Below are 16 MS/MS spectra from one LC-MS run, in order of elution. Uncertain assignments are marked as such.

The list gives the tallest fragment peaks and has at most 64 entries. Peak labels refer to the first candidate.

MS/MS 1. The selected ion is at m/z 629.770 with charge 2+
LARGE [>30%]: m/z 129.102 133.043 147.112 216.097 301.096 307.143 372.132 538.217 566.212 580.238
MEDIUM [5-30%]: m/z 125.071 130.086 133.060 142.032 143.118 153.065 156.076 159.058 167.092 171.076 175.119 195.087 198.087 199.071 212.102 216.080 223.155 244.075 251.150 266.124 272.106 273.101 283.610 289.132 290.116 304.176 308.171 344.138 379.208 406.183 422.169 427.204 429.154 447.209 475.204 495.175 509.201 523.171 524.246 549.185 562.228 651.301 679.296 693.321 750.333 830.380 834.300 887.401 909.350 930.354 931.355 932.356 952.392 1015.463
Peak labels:
147.11 y1
307.14 y2
422.17 y3
509.20 y4
580.24 y5
693.32 y6
830.38 y7
887.40 y8
1015.46 y10
244.08 b2
301.10 b3
372.13 b4
429.15 b5
566.21 b6
283.61 b6++
679.30 b7
750.33 b8
952.39 b10
129.10 y1-H2O
130.09 y1-NH3
289.13 y2-H2O
290.12 y2-NH3
562.23 y5-H2O
159.06 a1
216.08 a2
273.10 a3
344.14 a4
538.22 a6
651.30 a7
167.09 GH-CO internal
195.09 GH internal
223.16 HI-CO internal
251.15 HI internal
266.12 AGH internal
308.17 GHI internal
379.21 AGHI internal
133.04 Imm-C(cam)
Best match: [Delta:H(2)C(2)]-C[Carbamidomethyl]GGAGHIASDC[Carbamidomethyl]K, highly likely
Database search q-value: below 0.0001 | Species: Homo sapiens | Precursor neutral mass: 1257.525 Da

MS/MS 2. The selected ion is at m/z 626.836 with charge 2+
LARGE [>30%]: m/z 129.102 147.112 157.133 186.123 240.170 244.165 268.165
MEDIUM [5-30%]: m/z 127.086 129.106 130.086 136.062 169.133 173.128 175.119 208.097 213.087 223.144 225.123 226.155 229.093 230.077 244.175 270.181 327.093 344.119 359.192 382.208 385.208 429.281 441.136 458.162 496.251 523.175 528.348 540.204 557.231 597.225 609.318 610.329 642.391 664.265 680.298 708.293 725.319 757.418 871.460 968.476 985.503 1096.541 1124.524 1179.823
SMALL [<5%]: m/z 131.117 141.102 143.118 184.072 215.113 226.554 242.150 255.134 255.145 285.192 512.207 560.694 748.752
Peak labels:
147.11 y1
244.17 y2
429.28 y4
528.35 y5
642.39 y6
757.42 y7
871.46 y8
985.50 y9
268.17 b2
382.21 b3
496.25 b4
725.32 b6
129.10 y1-H2O
130.09 y1-NH3
226.16 y2-H2O
968.48 y9-NH3
1096.54 y10-NH3
708.29 b6-NH3
240.17 a2
186.12 GK internal
229.09 NN internal
230.08 ND internal
285.19 VGK internal
344.12 NND internal
458.16 NNDN internal
Best match: [Delta:H(2)C(2)]-IQNNDNVGKPK, highly likely
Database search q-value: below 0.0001 | Species: Homo sapiens | Precursor neutral mass: 1251.657 Da

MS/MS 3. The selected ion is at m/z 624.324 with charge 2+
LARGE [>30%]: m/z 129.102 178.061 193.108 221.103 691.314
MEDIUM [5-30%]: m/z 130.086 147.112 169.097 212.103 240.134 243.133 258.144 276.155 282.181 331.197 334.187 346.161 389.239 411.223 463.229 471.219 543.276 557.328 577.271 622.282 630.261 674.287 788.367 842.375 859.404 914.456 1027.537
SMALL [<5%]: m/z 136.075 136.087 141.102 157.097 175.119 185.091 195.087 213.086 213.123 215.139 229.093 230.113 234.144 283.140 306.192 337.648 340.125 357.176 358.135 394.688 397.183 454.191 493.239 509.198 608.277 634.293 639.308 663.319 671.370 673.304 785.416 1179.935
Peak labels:
147.11 y1
276.16 y2
389.24 y3
557.33 y5
671.37 y6
785.42 y7
914.46 y8
1027.54 y9
221.10 b2
334.19 b3
463.23 b4
577.27 b5
691.31 b6
346.16 b6++
788.37 b7
394.69 b7++
859.40 b8
129.10 y1-H2O
130.09 y1-NH3
258.14 y2-H2O
673.30 b6-H2O
674.29 b6-NH3
337.65 b6-NH3++
842.38 b8-NH3
193.11 a2
306.19 a3
663.32 a6
141.10 PA-CO internal
169.10 PA internal
212.10 NP internal
215.14 LE-CO internal
229.09 NN internal
243.13 LE internal
282.18 PAL internal
283.14 NPA internal
340.13 ENN-H2O internal
357.18 LEN internal
358.14 ENN internal
397.18 NNPA internal
411.22 PALE internal
471.22 LENN internal
Best match: [Delta:H(2)C(2)]-GHLENNPALEK, highly likely
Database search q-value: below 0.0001 | Precursor neutral mass: 1246.633 Da

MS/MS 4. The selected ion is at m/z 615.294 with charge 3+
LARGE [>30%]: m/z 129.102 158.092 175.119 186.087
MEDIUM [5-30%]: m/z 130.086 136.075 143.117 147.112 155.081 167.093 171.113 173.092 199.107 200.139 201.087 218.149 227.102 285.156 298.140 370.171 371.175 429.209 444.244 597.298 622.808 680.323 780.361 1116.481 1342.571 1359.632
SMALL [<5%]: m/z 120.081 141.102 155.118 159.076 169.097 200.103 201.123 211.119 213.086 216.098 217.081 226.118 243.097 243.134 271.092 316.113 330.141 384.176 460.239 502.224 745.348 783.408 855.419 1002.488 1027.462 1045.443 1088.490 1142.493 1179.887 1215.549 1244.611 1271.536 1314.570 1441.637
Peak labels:
147.11 y1
218.15 y2
444.24 y4
1244.61 y11
622.81 y11++
1359.63 y12
680.32 y12++
780.36 y14++
186.09 b2
285.16 b3
129.10 y1-H2O
130.09 y1-NH3
200.14 y2-H2O
201.12 y2-NH3
158.09 a2
143.12 AV-CO internal
171.11 AV internal
173.09 AE-CO internal
199.11 EP-CO internal
201.09 AE internal
227.10 EP internal
243.13 EL internal
298.14 PEA internal
316.11 AED internal
Best match: [Carbamidomethyl]-GAVAEDGDELRTEPEAK, about even
Precursor neutral mass: 1842.860 Da

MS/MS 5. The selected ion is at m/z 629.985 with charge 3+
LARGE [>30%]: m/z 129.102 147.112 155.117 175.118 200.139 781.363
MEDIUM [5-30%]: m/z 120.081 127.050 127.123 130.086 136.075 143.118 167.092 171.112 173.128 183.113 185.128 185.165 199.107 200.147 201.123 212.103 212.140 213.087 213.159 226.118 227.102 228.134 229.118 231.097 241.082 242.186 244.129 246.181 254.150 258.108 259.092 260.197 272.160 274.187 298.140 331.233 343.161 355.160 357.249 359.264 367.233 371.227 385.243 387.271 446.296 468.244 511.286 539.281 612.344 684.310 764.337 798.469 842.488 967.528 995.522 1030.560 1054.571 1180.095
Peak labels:
147.11 y1
260.20 y2
331.23 y3
798.47 y7
1030.56 y9
228.13 b2
129.10 y1-H2O
130.09 y1-NH3
242.19 y2-H2O
200.14 a2
355.16 PEQ internal
468.24 PEQL internal
539.28 PEQLA internal
Best match: [Carbamidomethyl]-AVEEEDKMTPEQLAIK, less likely
Precursor neutral mass: 1886.933 Da

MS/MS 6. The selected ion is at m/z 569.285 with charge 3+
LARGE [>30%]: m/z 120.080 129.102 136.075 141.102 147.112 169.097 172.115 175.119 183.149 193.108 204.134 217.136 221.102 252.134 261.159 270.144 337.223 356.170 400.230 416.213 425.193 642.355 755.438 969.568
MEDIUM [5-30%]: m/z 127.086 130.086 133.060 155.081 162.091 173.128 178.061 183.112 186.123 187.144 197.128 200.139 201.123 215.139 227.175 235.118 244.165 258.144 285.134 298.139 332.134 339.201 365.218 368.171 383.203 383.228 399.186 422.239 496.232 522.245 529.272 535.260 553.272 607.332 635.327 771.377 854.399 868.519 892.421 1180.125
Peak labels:
147.11 y1
204.13 y2
416.21 y4
553.27 y5
771.38 y7
221.10 b2
368.17 b3
425.19 b4
522.25 b5
635.33 b6
129.10 y1-H2O
130.09 y1-NH3
186.12 y2-H2O
399.19 y4-NH3
535.26 y5-H2O
193.11 a2
607.33 a6
258.14 SVA internal
356.17 AFH internal
120.08 Imm-F
Best match: [Delta:H(2)C(2)]-GHFGPINSVAFHPDGK, highly likely
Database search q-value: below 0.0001 | Species: Homo sapiens | Precursor neutral mass: 1704.833 Da

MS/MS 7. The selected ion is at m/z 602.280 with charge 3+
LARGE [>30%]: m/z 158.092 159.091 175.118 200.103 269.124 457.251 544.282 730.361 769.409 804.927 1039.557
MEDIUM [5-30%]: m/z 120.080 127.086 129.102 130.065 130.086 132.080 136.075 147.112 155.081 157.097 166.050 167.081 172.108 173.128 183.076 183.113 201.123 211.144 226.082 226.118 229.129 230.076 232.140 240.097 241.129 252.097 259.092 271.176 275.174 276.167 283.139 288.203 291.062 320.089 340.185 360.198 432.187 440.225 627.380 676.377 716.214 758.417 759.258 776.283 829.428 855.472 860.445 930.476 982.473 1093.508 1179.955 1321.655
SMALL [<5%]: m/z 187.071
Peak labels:
175.12 y1
232.14 y2
360.20 y3
457.25 y4
229.13 y4++
544.28 y5
730.36 y6
829.43 y7
930.48 y8
269.12 b2
432.19 b3
776.28 b6
158.09 y1-NH3
440.23 y4-NH3
252.10 b2-NH3
759.26 b6-NH3
241.13 a2
173.13 VT-CO internal
183.11 VT-H2O internal
201.12 VT internal
226.12 PQ internal
230.08 DN internal
283.14 PQG internal
136.08 Imm-Y
159.09 Imm-W
Best match: [Delta:H(2)C(2)]-NQYDNDVTVWSPQGR, highly likely
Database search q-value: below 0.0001 | Species: Homo sapiens | Precursor neutral mass: 1803.818 Da

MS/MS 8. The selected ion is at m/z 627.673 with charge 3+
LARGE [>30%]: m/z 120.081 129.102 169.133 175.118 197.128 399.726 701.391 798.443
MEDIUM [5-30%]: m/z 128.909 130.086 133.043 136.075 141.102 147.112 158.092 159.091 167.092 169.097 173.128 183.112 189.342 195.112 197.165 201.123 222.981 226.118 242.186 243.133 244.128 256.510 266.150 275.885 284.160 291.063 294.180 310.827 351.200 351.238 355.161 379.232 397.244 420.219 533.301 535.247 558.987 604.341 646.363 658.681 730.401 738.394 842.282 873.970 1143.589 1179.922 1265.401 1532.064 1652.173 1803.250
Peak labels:
175.12 y1
420.22 y4
533.30 y5
604.34 y6
701.39 y7
351.20 y7++
798.44 y8
399.73 y8++
197.13 b2
284.16 b3
397.24 b4
158.09 y1-NH3
266.15 b3-H2O
379.23 b4-H2O
169.13 a2
141.10 PA-CO internal
169.10 PA internal
173.13 LS-CO internal
183.11 LS-H2O internal
195.11 PP internal
201.12 LS internal
244.13 DK internal
Best match: [Delta:H(2)C(2)]-GLSLVDKENTPPALSGTR, highly likely
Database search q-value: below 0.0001 | Species: Homo sapiens | Precursor neutral mass: 1879.997 Da

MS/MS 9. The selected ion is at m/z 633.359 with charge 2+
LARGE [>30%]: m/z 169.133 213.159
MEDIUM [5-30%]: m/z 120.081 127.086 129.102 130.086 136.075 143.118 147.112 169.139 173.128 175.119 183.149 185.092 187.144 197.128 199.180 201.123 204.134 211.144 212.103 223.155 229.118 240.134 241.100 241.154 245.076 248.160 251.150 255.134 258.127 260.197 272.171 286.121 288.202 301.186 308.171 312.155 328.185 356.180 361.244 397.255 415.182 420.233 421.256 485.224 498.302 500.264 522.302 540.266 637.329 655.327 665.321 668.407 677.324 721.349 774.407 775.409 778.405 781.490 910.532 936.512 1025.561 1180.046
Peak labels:
147.11 y1
248.16 y2
361.24 y3
498.30 y4
668.41 y6
781.49 y7
910.53 y8
1025.56 y9
241.15 b2
356.18 b3
485.22 b4
655.33 b6
129.10 y1-H2O
130.09 y1-NH3
213.16 a2
328.19 a3
308.17 GIH internal
415.18 DELG internal
421.26 LGIH internal
Best match: [Delta:H(2)C(2)]-TLDELGIHLTK, highly likely
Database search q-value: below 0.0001 | Species: Homo sapiens | Precursor neutral mass: 1264.703 Da

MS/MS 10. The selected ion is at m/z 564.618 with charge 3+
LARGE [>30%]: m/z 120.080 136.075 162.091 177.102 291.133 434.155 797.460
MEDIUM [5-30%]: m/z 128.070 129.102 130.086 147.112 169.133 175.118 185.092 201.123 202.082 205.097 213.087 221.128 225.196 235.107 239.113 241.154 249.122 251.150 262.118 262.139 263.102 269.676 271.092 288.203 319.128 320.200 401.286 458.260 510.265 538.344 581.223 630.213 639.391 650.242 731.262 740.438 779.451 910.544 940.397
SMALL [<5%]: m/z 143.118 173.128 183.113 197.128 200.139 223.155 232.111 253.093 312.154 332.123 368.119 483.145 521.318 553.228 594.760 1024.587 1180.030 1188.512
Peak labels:
175.12 y1
288.20 y2
401.29 y3
538.34 y4
269.68 y4++
639.39 y5
320.20 y5++
740.44 y6
797.46 y7
910.54 y8
1024.59 y9
319.13 b2
434.16 b3
581.22 b4
521.32 y4-NH3
779.45 y7-H2O
650.24 b5-H2O
162.09 a1
291.13 a2
553.23 a4
202.08 SN internal
223.16 HL-CO internal
235.11 FS internal
239.11 TH internal
251.15 HL internal
263.10 DF internal
120.08 Imm-F
136.08 Imm-Y
Best match: [Delta:H(2)C(2)]-YEDFSNLGTTHLLR, highly likely
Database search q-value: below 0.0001 | Species: Homo sapiens | Precursor neutral mass: 1690.832 Da

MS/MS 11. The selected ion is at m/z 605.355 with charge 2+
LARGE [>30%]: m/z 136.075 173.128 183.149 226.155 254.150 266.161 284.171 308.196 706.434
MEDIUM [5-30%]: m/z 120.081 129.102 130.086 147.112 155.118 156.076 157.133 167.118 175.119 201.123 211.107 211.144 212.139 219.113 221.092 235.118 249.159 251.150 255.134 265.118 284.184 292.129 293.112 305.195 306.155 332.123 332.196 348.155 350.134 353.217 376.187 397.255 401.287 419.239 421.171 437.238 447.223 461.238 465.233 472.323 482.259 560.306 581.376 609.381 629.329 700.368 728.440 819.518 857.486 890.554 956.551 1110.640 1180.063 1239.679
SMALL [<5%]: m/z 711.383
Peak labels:
147.11 y1
284.17 y2
397.26 y3
581.38 y5
728.44 y6
857.49 y7
956.55 y8
254.15 b2
353.22 b3
482.26 b4
629.33 b5
700.37 b6
129.10 y1-H2O
130.09 y1-NH3
266.16 y2-H2O
465.23 b4-NH3
226.16 a2
332.20 FAL internal
348.16 EFA internal
376.19 VEF internal
447.22 VEFA internal
461.24 EFAL internal
120.08 Imm-F
Best match: [Delta:H(2)C(2)]-LNVEFALIHK, highly likely
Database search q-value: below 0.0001 | Species: Homo sapiens | Precursor neutral mass: 1208.695 Da

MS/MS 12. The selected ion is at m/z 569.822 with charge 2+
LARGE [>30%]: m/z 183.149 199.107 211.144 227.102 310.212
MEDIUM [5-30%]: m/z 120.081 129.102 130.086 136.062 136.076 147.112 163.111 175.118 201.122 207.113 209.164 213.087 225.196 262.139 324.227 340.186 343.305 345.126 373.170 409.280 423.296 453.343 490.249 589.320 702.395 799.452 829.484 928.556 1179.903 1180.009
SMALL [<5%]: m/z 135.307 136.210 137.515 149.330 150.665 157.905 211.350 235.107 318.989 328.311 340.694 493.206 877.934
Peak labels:
147.11 y1
262.14 y2
490.25 y4
589.32 y5
702.40 y6
799.45 y7
227.10 b2
340.19 b3
129.10 y1-H2O
130.09 y1-NH3
373.17 y3-H2O
199.11 a2
183.15 LP-CO internal
211.14 LP internal
310.21 PLV internal
324.23 LPL internal
409.28 PLVV internal
423.30 LPLV internal
Best match: PELPLVVEDK, almost certain
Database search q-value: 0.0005 | Species: Homo sapiens | Precursor neutral mass: 1137.629 Da

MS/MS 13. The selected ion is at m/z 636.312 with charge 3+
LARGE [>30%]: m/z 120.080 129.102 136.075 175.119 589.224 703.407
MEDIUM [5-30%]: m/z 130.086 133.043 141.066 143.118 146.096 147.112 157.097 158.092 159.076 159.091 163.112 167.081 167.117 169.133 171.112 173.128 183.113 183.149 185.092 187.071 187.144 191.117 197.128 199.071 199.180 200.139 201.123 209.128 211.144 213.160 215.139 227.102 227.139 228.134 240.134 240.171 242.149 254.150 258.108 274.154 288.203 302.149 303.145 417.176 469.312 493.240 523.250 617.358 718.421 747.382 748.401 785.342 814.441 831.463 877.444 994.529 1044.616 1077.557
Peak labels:
175.12 y1
209.13 y3++
617.36 y5
748.40 y6
877.44 y7
227.14 b2
158.09 y1-NH3
120.08 Imm-F
Best match: [Delta:H(2)C(2)]-LSNTSPEFQEMSLLER, less likely; KDDESNLVEEKSNMIR, less likely
The fragments do not clearly separate these candidates.
Precursor neutral mass: 1905.914 Da

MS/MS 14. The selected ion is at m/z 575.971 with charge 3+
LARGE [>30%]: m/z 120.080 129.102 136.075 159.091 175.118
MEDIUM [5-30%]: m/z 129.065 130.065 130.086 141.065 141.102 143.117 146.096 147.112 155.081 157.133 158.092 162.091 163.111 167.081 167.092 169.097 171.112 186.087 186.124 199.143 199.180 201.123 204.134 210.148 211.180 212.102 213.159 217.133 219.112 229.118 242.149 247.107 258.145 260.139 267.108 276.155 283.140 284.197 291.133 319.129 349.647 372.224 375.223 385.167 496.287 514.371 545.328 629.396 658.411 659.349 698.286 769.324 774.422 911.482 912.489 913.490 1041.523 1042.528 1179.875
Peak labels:
147.11 y1
276.16 y2
375.22 y3
545.33 y5
658.41 y6
247.11 b2
698.29 b6
349.65 b6++
769.32 b7
385.17 b7++
129.10 y1-H2O
130.09 y1-NH3
258.15 y2-H2O
162.09 a1
219.11 a2
284.20 IIG internal
136.08 Imm-Y
159.09 Imm-W
Best match: [Delta:H(2)C(2)]-YGEGHQAWIIGIVEK, highly likely
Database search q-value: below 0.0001 | Species: Homo sapiens | Precursor neutral mass: 1724.891 Da

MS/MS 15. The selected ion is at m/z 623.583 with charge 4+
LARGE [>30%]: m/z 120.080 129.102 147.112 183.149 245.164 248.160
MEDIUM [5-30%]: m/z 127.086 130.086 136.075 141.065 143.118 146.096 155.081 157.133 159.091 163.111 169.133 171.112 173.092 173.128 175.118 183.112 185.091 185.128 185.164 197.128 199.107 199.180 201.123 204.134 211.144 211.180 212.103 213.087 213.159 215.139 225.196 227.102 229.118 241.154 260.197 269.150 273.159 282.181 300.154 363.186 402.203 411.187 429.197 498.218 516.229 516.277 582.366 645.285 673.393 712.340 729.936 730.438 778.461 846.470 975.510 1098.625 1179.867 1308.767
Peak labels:
147.11 y1
248.16 y2
363.19 y3
673.39 y12++
729.94 y13++
778.46 y14++
199.11 b2
300.15 b3
429.20 b4
516.23 b5
129.10 y1-H2O
130.09 y1-NH3
173.09 y3-H2O++
411.19 b4-H2O
498.22 b5-H2O
645.29 b6-H2O
171.11 a2
120.08 Imm-F
136.08 Imm-Y
730.44 y13++ iso1
Best match: [Delta:H(2)C(2)]-TATESFASDPILYRPVAVALDTK, about even
Precursor neutral mass: 2490.303 Da

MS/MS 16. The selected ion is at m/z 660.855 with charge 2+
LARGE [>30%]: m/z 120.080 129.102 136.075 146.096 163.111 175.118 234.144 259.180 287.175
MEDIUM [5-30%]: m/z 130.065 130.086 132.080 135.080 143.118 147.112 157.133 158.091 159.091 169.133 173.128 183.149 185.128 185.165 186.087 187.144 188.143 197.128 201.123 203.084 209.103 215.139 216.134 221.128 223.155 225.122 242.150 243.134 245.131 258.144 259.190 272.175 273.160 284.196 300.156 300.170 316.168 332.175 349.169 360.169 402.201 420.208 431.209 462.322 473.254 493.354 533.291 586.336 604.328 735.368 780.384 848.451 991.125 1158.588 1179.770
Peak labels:
147.11 y1
234.14 y2
349.17 y3
420.21 y4
533.29 y5
604.33 y6
735.37 y7
848.45 y8
287.18 b2
473.25 b3
586.34 b4
129.10 y1-H2O
130.09 y1-NH3
216.13 y2-H2O
402.20 y4-H2O
258.14 y5-H2O++
259.18 a2
300.16 LAD internal
316.17 LMA internal
431.21 WLM internal
120.08 Imm-F
159.09 Imm-W
Best match: [Delta:H(2)C(2)]-LFWLMALADSK, highly likely
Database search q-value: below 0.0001 | Species: Homo sapiens | Precursor neutral mass: 1319.695 Da

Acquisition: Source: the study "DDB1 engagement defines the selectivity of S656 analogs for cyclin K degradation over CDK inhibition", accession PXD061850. Species of origin: Homo sapiens. The sample: strain: OCI-AML5; material: cells. Proteolysis: trypsin. Fragmentation: HCD; instrument: Q Exactive HF.